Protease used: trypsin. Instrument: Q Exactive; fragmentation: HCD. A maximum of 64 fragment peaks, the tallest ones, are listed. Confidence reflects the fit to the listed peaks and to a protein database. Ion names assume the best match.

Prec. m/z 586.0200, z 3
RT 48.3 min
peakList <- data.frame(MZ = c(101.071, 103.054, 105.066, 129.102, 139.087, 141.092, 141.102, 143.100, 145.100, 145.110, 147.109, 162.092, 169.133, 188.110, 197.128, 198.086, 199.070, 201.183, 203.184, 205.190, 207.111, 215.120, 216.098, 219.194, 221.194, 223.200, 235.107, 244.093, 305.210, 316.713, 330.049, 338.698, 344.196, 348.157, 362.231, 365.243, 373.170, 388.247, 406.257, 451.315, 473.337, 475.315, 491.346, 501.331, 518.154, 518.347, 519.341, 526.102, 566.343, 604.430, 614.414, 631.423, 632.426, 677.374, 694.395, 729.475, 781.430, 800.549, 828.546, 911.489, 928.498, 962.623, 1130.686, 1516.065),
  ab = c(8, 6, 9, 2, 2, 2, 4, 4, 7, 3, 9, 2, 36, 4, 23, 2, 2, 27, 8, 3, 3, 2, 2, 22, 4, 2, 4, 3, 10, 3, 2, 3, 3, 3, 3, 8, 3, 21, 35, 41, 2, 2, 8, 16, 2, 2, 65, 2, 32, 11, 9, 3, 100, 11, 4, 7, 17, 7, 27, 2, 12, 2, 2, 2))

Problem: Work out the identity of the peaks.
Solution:
- 451.32: y1 +K(itraq8)
- 566.34: y2 +D
- 694.40: y3 +Q
- 781.43: y4 +S
- 928.50: y5 +F
- 406.26: b1 +(itraq8)-T
- 519.34: b2 +I
- 632.43: b3 +L
- 729.48: b4 +P
- 828.55: b5 +V
- 677.37: y3-NH3
- 338.70: y3-H2O^2
- 501.33: b2-H2O
- 614.41: b3-H2O
- 491.35: a2
- 604.43: a3
- 800.55: a5
- 169.13: int. PV-CO
- 197.13: int. PV
- 198.09: int. SQ-H2O
- 207.11: int. FS-CO
- 216.10: int. SQ
- 235.11: int. FS
- 244.09: int. QD
- 344.20: int. PVF
- 101.07: immonium Q
- 305.21: intact tag

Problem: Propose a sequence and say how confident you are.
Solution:
#1 (itraq8)-TILPVFSQDK(itraq8) - confident

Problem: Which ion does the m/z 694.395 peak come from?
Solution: At m/z 694.395 the ion is y3, which denotes the last 3 residues (QDK), charge 1+.

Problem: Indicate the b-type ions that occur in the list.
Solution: b1, b2, b3, b4 and b5.